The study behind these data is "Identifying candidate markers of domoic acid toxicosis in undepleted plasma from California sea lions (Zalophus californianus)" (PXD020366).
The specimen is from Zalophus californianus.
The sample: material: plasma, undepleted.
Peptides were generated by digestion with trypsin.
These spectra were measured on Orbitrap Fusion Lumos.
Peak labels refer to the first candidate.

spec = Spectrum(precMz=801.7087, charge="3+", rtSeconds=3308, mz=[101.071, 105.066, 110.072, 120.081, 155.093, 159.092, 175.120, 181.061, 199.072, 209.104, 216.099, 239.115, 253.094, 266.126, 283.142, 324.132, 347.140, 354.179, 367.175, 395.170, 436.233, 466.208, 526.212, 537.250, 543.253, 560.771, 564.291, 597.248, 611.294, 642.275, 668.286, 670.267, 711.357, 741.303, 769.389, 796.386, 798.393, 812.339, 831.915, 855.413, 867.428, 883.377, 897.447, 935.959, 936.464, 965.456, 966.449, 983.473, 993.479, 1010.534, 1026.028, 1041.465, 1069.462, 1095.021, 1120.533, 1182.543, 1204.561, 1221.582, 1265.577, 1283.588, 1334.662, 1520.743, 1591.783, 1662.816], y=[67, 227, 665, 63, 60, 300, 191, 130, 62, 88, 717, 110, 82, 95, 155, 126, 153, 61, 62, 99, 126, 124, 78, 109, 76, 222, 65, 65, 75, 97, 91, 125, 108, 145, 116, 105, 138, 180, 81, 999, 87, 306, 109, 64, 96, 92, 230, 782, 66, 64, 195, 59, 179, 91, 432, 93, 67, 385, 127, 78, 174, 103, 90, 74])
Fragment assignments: 175.12: y1 +R | 436.23: y4 +GGF | 564.29: y5 +Q | 711.36: y6 +F | 798.39: y7 +S | 855.41: y8 +G | 983.47: y9 +Q | 1120.53: y10 +H | 560.77: y10(2+) | 1221.58: y11 +T | 611.29: y11(2+) | 1334.66: y12 +L | 1520.74: y13 +W | 1591.78: y14 +A | 1662.82: y15 +A | 831.92: y15(2+) | 867.43: y16(2+) +A | 935.96: y17(2+) +H | 993.48: y18(2+) +D | 216.10: b2 +SQ | 347.14: b3 +M | 670.27: b6 +ADH | 741.30: b7 +A | 812.34: b8 +A | 883.38: b9 +A | 1069.46: b10 +W | 1182.54: b11 +L | 1283.59: b12 +T | 1041.47: b20(2+) | 965.46: y9-H2O | 966.45: y9-NH3 | 1204.56: y11-NH3 | 199.07: b2-NH3 | 1265.58: b12-H2O | 209.10: int HA | 239.12: int TH | 253.09: int DH | 266.13: int HQ | 324.13: int ADH | 367.18: int THQ | 395.17: int ADHA | 101.07: Q immonium | 110.07: H immonium | 120.08: F immonium | 159.09: W immonium | 936.46: y17(2+) iso1
Peptide call: SQMADHAAAWLTHQGSFQGGFR (very strong, 99%)
Mods: none
Elemental formula: C105H151N33O31S
Calculated monoisotopic mass: 2402.0974 Da
Explained intensity: 82%
Cleavages seen: 19 of 21
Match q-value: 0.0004
Residues whose order the peaks leave open: S1-Q2